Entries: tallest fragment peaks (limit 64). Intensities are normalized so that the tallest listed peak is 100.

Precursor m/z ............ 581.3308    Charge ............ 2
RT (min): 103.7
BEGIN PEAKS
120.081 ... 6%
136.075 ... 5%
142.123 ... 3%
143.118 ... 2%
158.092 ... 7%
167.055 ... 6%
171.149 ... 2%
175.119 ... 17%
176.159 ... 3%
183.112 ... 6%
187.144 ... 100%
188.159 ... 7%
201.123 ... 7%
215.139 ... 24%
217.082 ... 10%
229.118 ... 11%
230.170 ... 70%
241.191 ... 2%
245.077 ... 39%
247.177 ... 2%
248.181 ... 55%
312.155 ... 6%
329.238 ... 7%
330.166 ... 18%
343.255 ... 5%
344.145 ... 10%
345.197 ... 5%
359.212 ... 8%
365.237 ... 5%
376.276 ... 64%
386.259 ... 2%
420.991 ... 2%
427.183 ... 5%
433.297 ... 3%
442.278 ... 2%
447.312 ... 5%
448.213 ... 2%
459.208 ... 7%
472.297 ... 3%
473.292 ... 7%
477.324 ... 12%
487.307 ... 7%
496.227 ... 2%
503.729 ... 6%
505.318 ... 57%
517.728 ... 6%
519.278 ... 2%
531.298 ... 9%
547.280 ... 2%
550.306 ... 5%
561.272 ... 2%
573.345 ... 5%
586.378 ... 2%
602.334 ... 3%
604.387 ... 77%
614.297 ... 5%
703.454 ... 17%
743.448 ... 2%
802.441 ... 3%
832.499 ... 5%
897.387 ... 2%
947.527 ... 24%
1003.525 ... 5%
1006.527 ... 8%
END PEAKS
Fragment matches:
y1+ +K(+229.16)	376.276
y2+ +E	505.318
y3+ +V	604.387
y4+ +V	703.454
y5+ +E	832.499
y6+ +D	947.527
b2+ +TI	215.139
b3+ +D	330.166
b4+ +E	459.208
y2-H2O+	487.307
y3-H2O+	586.378
b3-H2O+	312.155
a2+	187.144
internal ID-CO	201.123
internal DE-CO	217.082
internal ID	229.118
internal DE	245.077
internal DEV	344.145
tag ion	230.170
Best match: TIDEVVEK(+229.16)
ID confidence: 0.99
Modified residues: a TMT 6/10/11-plex tag on K8 | Theoretical neutral mass: 1160.6492 Da | Intensity explained: 67% | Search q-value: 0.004 | Protein match: Presequence protease, mitochondrial (PITRM1, Q5JRX3) | Position in protein: 411-418 | Protein's organism: Homo sapiens | Observed mass: 1160.647 Da

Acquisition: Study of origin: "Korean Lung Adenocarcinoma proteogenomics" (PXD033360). In terms of species, the sample is from Homo sapiens. Sample details: material: lung tissue; clinical group: never-smoker lung adenocarcinoma without EGFR or ALK alteration; extract: tryptic peptides, high-pH reversed-phase fraction, global proteome; fraction: 2. The protease used was trypsin. Instrument: Q Exactive, HCD.